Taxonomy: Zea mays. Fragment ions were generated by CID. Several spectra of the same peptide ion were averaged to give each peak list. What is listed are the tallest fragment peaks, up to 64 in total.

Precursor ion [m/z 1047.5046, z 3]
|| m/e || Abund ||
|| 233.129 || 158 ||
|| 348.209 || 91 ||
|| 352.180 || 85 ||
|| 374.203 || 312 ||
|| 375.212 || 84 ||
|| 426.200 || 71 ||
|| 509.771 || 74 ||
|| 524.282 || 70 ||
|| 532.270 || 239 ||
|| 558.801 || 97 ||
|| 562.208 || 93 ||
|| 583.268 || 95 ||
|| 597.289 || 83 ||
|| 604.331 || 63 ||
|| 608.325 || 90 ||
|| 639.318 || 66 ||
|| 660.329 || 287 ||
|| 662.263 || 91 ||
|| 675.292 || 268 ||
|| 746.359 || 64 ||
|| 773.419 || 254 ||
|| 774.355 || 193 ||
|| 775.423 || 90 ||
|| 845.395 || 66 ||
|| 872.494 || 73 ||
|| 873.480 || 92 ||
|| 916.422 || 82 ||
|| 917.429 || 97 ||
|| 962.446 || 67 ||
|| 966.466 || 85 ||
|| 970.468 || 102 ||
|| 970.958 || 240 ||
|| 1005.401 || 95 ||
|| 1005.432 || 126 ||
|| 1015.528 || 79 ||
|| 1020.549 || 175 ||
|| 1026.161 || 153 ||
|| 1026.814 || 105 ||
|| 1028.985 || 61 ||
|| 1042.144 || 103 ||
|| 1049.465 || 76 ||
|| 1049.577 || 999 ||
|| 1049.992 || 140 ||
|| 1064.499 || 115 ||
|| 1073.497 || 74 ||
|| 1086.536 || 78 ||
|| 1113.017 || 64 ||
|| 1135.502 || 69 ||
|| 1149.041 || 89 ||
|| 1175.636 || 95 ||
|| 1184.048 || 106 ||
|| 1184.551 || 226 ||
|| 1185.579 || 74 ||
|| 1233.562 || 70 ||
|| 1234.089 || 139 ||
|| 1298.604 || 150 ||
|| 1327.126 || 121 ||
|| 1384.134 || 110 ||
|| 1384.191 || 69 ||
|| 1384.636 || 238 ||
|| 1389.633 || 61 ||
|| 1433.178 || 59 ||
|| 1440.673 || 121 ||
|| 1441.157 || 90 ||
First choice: M[Oxidation]LIDGEVAAVADGGHYDYDLFVIGAGSGGVR (prob. 90%)
Mods: oxidation on M1
Theoretical neutral mass: 3139.4921 Da
Explained intensity: 43%
Backbone bonds with an ion: 13 of 30
Order not fixed by the main ion series: M1-L2, D4-E6, G13-F21, G24-A25, G26-R31
Interpreted peaks: a2 at 233.129, b3 at 374.203, b3 13C at 375.212, y6 at 532.270, y8 at 660.329, b6 at 675.292, a7 at 746.359, y9 at 773.419, b7 at 774.355, b8 at 845.395, y10 at 872.494, b9 at 916.422, y19 2+ at 970.468, b10 at 1015.528, parent-CH4SO 3+ at 1026.161, b11 at 1086.536, y22 2+ at 1113.017, y24 2+ at 1184.048, b22 2+ at 1184.551, y25 2+ at 1233.562, y28 2+ at 1384.134, y28 2+ 13C at 1384.636, y29 2+ at 1440.673, y29 2+ 13C at 1441.157